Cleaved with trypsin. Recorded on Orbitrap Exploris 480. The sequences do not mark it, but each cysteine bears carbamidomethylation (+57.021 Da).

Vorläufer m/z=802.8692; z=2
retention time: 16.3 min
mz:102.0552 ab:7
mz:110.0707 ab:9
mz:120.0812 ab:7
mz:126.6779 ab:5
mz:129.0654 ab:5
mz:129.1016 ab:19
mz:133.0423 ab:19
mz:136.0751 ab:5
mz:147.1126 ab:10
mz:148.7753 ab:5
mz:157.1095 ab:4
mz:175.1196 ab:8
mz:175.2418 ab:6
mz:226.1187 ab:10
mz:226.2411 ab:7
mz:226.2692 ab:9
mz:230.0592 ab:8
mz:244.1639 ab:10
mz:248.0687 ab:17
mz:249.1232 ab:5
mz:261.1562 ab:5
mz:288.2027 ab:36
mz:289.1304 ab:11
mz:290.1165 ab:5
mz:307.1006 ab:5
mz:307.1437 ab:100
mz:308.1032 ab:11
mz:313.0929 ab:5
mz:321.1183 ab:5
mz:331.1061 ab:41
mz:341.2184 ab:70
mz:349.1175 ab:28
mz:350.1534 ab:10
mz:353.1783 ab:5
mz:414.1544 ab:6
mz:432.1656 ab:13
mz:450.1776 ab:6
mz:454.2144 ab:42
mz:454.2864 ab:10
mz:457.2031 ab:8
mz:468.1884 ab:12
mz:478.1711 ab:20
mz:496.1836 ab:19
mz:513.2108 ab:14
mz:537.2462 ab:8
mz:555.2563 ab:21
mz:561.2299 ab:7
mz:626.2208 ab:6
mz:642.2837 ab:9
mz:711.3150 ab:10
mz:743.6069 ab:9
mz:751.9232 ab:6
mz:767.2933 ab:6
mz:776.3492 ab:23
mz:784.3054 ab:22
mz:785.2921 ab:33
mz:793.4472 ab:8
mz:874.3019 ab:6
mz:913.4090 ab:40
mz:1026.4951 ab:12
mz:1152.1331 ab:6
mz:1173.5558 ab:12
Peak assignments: 175.12 (y1 +R); 288.20 (y2 +I); 776.35 (y7); 913.41 (y8 +H); 457.20 (y8++); 1026.50 (y9 +I); 1173.56 (y10 +F); 432.17 (b4); 157.11 (y1-H2O); 414.15 (b4-H2O); 561.23 (b5-H2O); 110.07 (imm H); 120.08 (imm F)
Proposed peptide: DTNTFIHGNSDDIR
Conf.: 0.90
Also possible: none
Modifications: none | Formula: C66H101N21O26 | Theoretical neutral mass: 1603.7227 Da | Mass error: +0.7 ppm | Matched intensity: 20% | Precursor neutral mass: 1603.724 Da | Residues whose order the peaks leave open: D1-T4, G8-D12